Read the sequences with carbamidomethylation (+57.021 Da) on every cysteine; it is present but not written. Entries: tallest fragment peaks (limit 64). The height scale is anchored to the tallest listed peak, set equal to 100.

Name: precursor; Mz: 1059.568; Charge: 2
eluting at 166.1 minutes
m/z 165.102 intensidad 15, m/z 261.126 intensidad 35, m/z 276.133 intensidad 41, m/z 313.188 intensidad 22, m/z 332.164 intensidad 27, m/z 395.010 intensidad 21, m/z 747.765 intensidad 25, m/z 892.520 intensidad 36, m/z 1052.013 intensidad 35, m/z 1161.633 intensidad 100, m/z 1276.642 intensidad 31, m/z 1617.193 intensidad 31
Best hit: M(ox)LAQLAVVDPGSFTNVVAAAK [uncertain, 60%]; alternatively something else [uncertain, 40%]
Neutral mass: 2117.121 Da
Identified fragments: 261.126 b2, 313.188 internal-LAQ, 332.164 b3, 1161.633 y12, 1276.642 y13

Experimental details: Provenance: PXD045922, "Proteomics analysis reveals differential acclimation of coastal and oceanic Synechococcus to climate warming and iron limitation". Sample conditions: organism: Synechococcus sp; material: cells; medium: Aquil synthetic seawater. The digestion used trypsin. The instrument in this experiment was Q Exactive.